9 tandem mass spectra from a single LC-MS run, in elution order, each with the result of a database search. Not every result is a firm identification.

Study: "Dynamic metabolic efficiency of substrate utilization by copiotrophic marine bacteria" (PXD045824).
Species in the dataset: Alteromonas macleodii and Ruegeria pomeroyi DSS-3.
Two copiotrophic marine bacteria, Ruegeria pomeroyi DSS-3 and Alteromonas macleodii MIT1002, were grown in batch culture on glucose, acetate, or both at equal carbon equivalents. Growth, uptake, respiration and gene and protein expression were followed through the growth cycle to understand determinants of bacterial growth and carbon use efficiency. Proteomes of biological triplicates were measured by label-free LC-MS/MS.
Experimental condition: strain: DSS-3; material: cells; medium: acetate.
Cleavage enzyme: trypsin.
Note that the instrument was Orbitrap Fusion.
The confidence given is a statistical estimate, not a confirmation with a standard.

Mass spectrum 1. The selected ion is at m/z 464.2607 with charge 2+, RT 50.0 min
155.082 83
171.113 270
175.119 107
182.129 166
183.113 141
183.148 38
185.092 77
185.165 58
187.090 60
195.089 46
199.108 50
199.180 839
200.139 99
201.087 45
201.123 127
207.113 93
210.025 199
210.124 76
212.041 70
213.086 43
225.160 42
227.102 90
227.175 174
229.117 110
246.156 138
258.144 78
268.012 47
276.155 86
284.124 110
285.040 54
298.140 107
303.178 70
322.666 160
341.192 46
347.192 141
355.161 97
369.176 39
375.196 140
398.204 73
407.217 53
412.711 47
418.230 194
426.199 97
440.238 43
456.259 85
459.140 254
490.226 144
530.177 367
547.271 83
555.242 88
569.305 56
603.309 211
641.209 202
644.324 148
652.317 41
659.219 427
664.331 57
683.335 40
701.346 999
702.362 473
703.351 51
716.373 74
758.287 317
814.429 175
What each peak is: y2 +EK = 276.155, y3 +A = 347.192, y4 +A = 418.230, y5 +E = 547.271, y6 +P = 644.324, y6²⁺ = 322.666, y7 +G = 701.346, y8 +L = 814.429, b2 +LL = 227.175, y2-H2O = 258.144, y7-H2O = 683.335, a2 = 199.180, internal GPE = 284.124, internal PEA = 298.140, internal GPEA = 355.161, internal PEAA = 369.176
Possible peptides:
1) LLGPEAAEK	99%
Molecular formula: C41H70N10O14
Share of listed intensity explained: 38%
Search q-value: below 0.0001
Observed mass: 926.507 Da

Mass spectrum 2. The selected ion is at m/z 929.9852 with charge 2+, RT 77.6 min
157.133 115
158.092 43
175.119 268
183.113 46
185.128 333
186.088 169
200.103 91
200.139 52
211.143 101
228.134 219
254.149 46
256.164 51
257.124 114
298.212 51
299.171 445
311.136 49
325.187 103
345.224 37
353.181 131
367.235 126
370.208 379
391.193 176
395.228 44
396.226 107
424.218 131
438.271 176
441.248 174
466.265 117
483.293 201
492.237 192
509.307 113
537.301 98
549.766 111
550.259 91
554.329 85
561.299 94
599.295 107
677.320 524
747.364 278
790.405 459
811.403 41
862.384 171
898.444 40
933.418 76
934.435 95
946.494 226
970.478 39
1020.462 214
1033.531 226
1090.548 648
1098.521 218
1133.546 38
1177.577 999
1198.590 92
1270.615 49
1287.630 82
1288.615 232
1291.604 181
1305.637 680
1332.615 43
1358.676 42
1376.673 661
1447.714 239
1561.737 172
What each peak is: y1 +R = 175.119, y3 +SE = 391.193, y4 +T = 492.237, y6 +GQ = 677.320, y7 +L = 790.405, y9 +GV = 946.494, y10 +S = 1033.531, y11 +G = 1090.548, y12 +S = 1177.577, y13 +Q = 1305.637, y14 +A = 1376.673, y15 +A = 1447.714, b2 +LA = 185.128, b3 +L = 298.212, b5 +NA = 483.293, b6 +A = 554.329, y1-NH3 = 158.092, y13-H2O = 1287.630, y13-NH3 = 1288.615, b4-NH3 = 395.228, b5-NH3 = 466.265, b6-NH3 = 537.301, a2 = 157.133, internal NA = 186.088, internal AQ = 200.103, internal LN-CO = 200.139, internal LN = 228.134, internal NAA = 257.124, internal ALN = 299.171, internal ALNA = 370.208
Possible peptides:
1) LALNAAQSGSGVLGQTSER	99%
Molecular formula: C76H131N25O29
Share of listed intensity explained: 70%
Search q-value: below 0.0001
Observed mass: 1857.956 Da

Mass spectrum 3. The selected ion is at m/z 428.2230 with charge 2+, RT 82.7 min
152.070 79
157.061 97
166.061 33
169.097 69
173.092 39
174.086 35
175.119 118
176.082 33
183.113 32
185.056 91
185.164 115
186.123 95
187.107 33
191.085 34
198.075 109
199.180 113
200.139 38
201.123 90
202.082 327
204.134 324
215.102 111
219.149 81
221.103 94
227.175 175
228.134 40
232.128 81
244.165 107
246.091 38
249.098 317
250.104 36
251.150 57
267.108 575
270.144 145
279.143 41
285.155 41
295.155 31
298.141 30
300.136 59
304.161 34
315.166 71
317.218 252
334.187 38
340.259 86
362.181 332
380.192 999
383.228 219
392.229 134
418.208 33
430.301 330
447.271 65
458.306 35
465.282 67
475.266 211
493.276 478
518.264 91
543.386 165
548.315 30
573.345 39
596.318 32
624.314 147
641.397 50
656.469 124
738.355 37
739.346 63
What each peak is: y2 +NV = 232.128, b2 +EH = 267.108, b3 +L = 380.192, b4 +L = 493.276, b5 +M = 624.314, b6 +N = 738.355, y2-NH3 = 215.102, b2-H2O = 249.098, b3-H2O = 362.181, b4-H2O = 475.266, a4 = 465.282, a5 = 596.318, internal LL-CO = 199.180, internal LL = 227.175, internal MN = 246.091, internal HL = 251.150
Possible peptides:
1) EHLLMNV	98%
Molecular formula: C37H62N10O11S
Share of listed intensity explained: 46%
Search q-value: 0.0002
Observed mass: 854.431 Da

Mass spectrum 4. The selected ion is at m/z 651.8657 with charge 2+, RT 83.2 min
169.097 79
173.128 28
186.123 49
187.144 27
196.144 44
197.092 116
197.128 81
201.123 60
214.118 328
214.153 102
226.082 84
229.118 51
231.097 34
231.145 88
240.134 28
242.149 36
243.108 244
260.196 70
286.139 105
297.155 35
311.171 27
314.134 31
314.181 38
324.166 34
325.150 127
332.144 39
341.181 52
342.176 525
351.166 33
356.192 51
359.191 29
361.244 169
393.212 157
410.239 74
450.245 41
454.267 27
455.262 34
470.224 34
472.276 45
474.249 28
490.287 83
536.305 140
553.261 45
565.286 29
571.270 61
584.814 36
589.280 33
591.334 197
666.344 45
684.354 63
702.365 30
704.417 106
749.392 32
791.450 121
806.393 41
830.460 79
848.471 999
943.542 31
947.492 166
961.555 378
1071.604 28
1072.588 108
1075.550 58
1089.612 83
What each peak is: y2 +LK = 260.196, y3 +T = 361.244, y4 +E = 490.287, y5 +T = 591.334, y6 +L = 704.417, y7 +S = 791.450, y8 +G = 848.471, y9 +I = 961.555, y10 +Q = 1089.612, b2 +VN = 214.118, b3 +Q = 342.176, b4 +I = 455.262, y4-H2O = 472.276, y8-H2O = 830.460, y9-H2O = 943.542, y10-H2O = 1071.604, y10-NH3 = 1072.588, y10-H2O²⁺ = 536.305, b2-NH3 = 197.092, b3-H2O = 324.166, b3-NH3 = 325.150, a2 = 186.123, a3 = 314.181, internal SL-CO = 173.128, internal SL = 201.123, internal QI-CO = 214.153, internal TE = 231.097, internal QI = 242.149, internal NQ = 243.108, internal TET-H2O = 314.134, internal TET = 332.144, internal NQI = 356.192, internal GSLT = 359.191
Possible peptides:
1) VNQIGSLTETLK	99%
Molecular formula: C56H99N15O20
Share of listed intensity explained: 72%
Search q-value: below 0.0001
Observed mass: 1301.717 Da
Another precursor seems to contribute: VEGAPTLADFQR (2+), giving b2 = 229.118, b3 = 286.139, y3 = 450.245, y6 = 749.392, y8 = 947.492, y10 = 1075.550

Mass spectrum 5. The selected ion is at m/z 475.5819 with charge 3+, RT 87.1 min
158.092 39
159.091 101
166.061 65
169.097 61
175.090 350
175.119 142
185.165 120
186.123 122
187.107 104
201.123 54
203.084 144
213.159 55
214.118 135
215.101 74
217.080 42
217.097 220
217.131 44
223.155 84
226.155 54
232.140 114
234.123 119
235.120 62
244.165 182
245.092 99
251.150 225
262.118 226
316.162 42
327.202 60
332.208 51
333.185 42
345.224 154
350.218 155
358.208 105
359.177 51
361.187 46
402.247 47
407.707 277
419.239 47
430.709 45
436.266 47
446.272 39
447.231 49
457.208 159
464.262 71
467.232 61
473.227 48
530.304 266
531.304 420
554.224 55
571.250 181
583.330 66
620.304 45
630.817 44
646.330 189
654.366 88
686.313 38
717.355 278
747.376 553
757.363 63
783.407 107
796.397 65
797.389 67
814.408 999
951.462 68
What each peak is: y2 +PK = 244.165, y3 +N = 358.208, y5 +FD = 620.304, y6 +P = 717.355, y6²⁺ = 359.177, y7 +P = 814.408, y7²⁺ = 407.707, y8 +H = 951.462, b2 +FN = 262.118, b3 +V = 361.187, y2-H2O = 226.155, y7-H2O = 796.397, y7-NH3 = 797.389, y8-H2O²⁺ = 467.232, b2-NH3 = 245.092, b11-H2O²⁺ = 630.817, a2 = 234.123, internal NVL = 327.202, internal VLH = 350.218, internal PPFD = 457.208, internal NVLH = 464.262, internal PPFDN = 571.250
Possible peptides:
1) FNVLHPPFDNPK	99%
Molecular formula: C68H97N17O17
Share of listed intensity explained: 41%
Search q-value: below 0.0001
Observed mass: 1423.724 Da
Another precursor seems to contribute: VDVTDIEAHLGTR (3+), giving y1 = 175.119, b2 = 215.101, y3 = 333.185, y4 = 446.272, y5 = 583.330, y6 = 654.366, y7 = 783.407

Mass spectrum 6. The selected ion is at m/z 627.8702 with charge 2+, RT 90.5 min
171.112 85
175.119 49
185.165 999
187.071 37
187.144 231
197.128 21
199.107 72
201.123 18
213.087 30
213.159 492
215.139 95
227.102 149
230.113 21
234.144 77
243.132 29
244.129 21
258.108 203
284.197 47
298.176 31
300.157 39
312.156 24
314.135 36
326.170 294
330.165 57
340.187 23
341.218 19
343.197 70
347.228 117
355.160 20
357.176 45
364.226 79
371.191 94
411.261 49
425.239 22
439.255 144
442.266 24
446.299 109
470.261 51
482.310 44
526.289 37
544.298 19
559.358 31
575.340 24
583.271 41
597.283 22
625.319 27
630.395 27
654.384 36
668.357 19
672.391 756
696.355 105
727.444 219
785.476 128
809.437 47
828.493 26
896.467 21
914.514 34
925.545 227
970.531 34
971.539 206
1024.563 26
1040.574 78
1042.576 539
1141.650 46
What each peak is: y2 +SK = 234.144, y3 +L = 347.228, y4 +V = 446.299, y5 +E = 575.340, y6 +P = 672.391, y7 +I = 785.476, y8 +E = 914.514, y9 +G = 971.539, y10 +A = 1042.576, y11 +V = 1141.650, b2 +IV = 213.159, b3 +A = 284.197, b4 +G = 341.218, b5 +E = 470.261, b8 +IPE = 809.437, y6-H2O = 654.384, y10-H2O = 1024.563, a2 = 185.165, a5 = 442.266, internal VA = 171.112, internal GE = 187.071, internal PE-CO = 199.107, internal LS = 201.123, internal EI-CO = 215.139, internal PE = 227.102, internal EI = 243.132, internal AGE = 258.108, internal GEI = 300.157, internal PEV = 326.170, internal EIP = 340.187, internal VAGE = 357.176, internal AGEI = 371.191, internal IPEV = 439.255, internal PEVLS = 526.289
Possible peptides:
1) IVAGEIPEVLSK	99%
Molecular formula: C57H99N13O18
Share of listed intensity explained: 75%
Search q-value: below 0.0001
Observed mass: 1253.726 Da

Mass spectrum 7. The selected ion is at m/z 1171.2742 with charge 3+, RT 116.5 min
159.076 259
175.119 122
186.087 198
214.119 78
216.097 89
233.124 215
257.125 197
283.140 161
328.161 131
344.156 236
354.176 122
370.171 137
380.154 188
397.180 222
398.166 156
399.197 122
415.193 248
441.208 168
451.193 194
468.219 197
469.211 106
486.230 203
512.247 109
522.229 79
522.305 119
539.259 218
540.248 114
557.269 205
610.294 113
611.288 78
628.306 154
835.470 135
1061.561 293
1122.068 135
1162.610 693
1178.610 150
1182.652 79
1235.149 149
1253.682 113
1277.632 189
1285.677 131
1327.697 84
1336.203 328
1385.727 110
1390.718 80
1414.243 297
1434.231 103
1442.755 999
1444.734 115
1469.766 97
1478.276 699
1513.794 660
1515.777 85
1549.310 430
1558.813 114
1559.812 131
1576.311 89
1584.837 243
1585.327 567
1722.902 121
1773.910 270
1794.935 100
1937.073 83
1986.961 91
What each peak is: y1 +R = 175.119, y4 +FVT = 522.305, y7 +ALE = 835.470, y9 +PE = 1061.561, y10 +T = 1162.610, y11 +D = 1277.632, y12 +I = 1390.718, y14 +PA = 1558.813, y16 +TN = 1773.910, y20²⁺ = 1122.068, y21²⁺ +I = 1178.610, y22²⁺ +I = 1235.149, y23²⁺ +T = 1285.677, y24²⁺ +T = 1336.203, y25²⁺ +V = 1385.727, y26²⁺ +G = 1414.243, y27²⁺ +G = 1442.755, y28²⁺ +A = 1478.276, y29²⁺ +A = 1513.794, y30²⁺ +A = 1549.310, y31²⁺ +A = 1584.837, b2 +SA = 159.076, b3 +G = 216.097, b4 +Q = 344.156, b5 +A = 415.193, b6 +A = 486.230, b7 +A = 557.269, b8 +A = 628.306, y13-NH3 = 1444.734, y24-NH3²⁺ = 1327.697, y27-NH3²⁺ = 1434.231, y28-NH3²⁺ = 1469.766, y31-NH3²⁺ = 1576.311, b5-H2O = 397.180, b5-NH3 = 398.166, b6-H2O = 468.219, b7-H2O = 539.259, b8-H2O = 610.294, internal GQ = 186.087, internal AAA = 214.119, internal AGQ = 257.125, internal NPA = 283.140, internal AGQA = 328.161, y14 M+1 = 1559.812, y31²⁺ M+1 = 1585.327
Possible peptides:
1) SAGQAAAAGGVTTIITRPDTNPAIDTPEALEFVTR	99%
Molecular formula: C151H247N43O53
Share of listed intensity explained: 82%
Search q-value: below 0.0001
Observed mass: 3510.801 Da

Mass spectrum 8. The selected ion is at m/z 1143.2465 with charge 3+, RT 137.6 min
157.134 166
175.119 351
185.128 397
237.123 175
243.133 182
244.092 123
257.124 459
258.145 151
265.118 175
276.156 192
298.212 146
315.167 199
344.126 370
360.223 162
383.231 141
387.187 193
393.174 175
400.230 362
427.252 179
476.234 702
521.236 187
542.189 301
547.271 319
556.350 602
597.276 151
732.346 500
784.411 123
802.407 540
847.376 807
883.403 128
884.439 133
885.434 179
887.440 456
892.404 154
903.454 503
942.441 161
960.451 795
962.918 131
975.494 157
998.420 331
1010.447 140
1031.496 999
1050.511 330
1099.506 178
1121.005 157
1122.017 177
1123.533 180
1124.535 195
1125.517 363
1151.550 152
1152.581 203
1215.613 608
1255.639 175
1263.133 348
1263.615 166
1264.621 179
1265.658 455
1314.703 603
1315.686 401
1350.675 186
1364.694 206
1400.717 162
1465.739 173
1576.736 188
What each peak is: y2 +EK = 276.156, y4 +AE = 476.234, y5 +A = 547.271, y7 +NA = 732.346, y8 +D = 847.376, y9 +L = 960.451, y10 +A = 1031.496, y12 +AL = 1215.613, y13 +V = 1314.703, y24²⁺ = 1263.133, b2 +TY = 265.118, b3 +Q = 393.174, b4 +Q = 521.236, b7 +PLA = 802.407, b8 +T = 903.454, y2-H2O = 258.145, y3-H2O = 387.187, y9-H2O = 942.441, b7-H2O = 784.411, b8-H2O = 885.434, a2 = 237.123, internal LA-CO = 157.134, internal LA = 185.128, internal QD = 244.092, internal QQ = 257.124, internal LAL = 298.212, internal PLAT = 383.231, internal DVIV = 427.252
Possible peptides:
1) TYQQPLATPANWETGQDVIVALALDNAAAEEK	70%
2) TYQQPLATPANWQTGQDVIVALALDNAAAEEK as its M+1 isotope	20%
Different peptides fit this precursor.
Observed mass: 3426.718 Da

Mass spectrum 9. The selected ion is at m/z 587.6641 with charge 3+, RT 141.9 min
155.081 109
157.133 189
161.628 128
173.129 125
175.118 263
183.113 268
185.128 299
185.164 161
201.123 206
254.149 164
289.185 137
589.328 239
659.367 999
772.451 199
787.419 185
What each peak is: y3 +AAK = 289.185, y7 = 659.367, y8 +L = 772.451, b2 +VT = 201.123, b2-H2O = 183.113, b3-H2O = 254.149, a2 = 173.129, internal AL-CO = 157.133, internal AL = 185.128
Possible peptides:
1) VTALLTDFGALAADLAAK	60%
Observed mass: 1759.970 Da